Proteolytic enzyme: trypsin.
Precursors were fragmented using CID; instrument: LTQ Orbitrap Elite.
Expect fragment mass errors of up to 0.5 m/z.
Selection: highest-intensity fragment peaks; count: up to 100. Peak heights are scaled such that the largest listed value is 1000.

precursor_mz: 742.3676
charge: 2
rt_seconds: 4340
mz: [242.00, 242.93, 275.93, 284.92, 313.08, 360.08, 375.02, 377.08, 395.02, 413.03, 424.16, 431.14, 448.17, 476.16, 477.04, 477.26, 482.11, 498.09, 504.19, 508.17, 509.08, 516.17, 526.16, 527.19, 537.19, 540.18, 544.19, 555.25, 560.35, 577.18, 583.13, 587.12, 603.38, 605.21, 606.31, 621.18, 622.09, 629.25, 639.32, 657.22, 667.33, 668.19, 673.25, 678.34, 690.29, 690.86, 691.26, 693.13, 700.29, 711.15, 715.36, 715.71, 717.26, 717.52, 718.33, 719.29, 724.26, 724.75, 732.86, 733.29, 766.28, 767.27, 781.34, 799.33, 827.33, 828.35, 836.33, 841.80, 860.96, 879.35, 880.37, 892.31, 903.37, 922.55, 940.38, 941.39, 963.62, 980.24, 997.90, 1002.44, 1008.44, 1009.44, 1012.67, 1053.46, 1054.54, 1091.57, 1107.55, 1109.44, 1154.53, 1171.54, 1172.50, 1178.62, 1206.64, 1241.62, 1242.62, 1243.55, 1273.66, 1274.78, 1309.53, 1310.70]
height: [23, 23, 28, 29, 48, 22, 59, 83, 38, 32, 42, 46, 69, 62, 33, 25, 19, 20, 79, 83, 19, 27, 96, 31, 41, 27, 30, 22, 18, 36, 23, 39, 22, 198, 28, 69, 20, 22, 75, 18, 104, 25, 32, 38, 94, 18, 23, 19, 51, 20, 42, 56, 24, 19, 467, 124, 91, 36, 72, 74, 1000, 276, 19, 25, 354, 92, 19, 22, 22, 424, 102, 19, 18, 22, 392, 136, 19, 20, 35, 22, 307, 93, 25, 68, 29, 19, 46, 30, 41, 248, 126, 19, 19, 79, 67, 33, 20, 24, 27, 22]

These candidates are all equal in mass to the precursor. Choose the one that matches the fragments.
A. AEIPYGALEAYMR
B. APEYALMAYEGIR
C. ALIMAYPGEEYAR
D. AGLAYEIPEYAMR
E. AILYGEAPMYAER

D - AGLAYEIPEYAMR.

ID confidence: 99%
Peaks accounted for: [(242.00, "b3"), (313.08, "b4"), (360.08, "y3-NH3"), (377.08, "y3"), (448.17, "a5"), (476.16, "b5"), (540.18, "y4"), (587.12, "b6-H2O"), (605.21, "b6"), (606.31, "b6 isotope"), (690.29, "a7"), (700.29, "b7-H2O"), (718.33, "b7"), (719.29, "b7 isotope"), (766.28, "y6"), (767.27, "y6 isotope"), (879.35, "y7"), (880.37, "y7 isotope"), (1008.44, "y8"), (1009.44, "y8 isotope"), (1107.55, "b10"), (1154.53, "y9-NH3"), (1171.54, "y9"), (1172.50, "y9 isotope"), (1309.53, "b12"), (1310.70, "b12 isotope")]